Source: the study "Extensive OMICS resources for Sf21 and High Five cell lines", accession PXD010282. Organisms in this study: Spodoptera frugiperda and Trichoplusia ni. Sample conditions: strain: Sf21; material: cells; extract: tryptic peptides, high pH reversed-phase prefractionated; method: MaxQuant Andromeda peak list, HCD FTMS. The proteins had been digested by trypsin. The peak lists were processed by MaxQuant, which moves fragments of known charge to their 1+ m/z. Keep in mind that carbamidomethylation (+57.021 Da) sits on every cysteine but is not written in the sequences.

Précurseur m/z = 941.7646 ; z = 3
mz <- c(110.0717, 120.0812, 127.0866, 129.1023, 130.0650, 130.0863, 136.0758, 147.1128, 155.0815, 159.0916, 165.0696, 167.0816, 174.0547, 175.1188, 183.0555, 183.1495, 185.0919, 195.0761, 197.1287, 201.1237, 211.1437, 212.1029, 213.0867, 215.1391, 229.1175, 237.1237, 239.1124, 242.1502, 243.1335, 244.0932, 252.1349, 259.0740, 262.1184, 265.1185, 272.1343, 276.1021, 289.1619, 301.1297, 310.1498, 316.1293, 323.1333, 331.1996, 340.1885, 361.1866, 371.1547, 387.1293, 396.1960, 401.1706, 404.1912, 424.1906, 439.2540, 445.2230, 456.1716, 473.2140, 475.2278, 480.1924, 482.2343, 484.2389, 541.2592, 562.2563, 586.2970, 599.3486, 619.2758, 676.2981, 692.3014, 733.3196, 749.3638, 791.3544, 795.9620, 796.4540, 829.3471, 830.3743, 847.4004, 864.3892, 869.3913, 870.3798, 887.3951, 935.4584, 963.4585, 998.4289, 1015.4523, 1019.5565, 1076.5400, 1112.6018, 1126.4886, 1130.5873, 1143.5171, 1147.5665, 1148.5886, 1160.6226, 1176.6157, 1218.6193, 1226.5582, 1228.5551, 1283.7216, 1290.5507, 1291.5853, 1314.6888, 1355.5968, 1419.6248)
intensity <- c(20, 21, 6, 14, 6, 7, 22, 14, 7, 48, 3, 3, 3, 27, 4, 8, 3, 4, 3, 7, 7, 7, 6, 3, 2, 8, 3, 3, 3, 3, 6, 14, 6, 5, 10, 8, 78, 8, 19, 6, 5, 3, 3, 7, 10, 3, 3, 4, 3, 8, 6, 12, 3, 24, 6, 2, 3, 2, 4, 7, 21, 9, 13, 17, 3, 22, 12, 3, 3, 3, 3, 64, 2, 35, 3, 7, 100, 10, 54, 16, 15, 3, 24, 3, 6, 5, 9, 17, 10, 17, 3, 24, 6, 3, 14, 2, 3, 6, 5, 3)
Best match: ATHYLYDVIAAWEM[Oxidation]QQGPGGGSADNR
P(correct): 99%
Chemical formula: C122H179N35O41S
Calculated monoisotopic mass: 2822.2718 Da
Mass error: +0.0 ppm
Explained intensity: 70%
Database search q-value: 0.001
Neutral mass: 2822.272 Da
Residues the ladder does not order: A1-H3, W12-E13
Labelled peaks:
110.0717	H immonium
136.0758	Y immonium
155.0815	b2-18
159.0916	W immonium
175.1188	y1
212.1029	internal-GPG
239.1124	internal-TH
272.1343	y2-17
276.1021	internal-M[Oxidation]Q
289.1619	y2
301.1297	internal-HY
310.1498	b3
316.1293	internal-WE
404.1912	y3
473.2140	b4
475.2278	y4
482.2343	b8^2
562.2563	y5
586.2970	b5
619.2758	y6
676.2981	y7
733.3196	y8
749.3638	b6
830.3743	y9
864.3892	b7
869.3913	y10-18
870.3798	y10-17
887.3951	y10
935.4584	a8
963.4585	b8
998.4289	y11-17
1015.4523	y11
1076.5400	b9
1126.4886	y12-17
1143.5171	y12
1147.5665	b10
1218.6193	b11
1226.5582	y13-64
1290.5507	y13
1355.5968	y14-64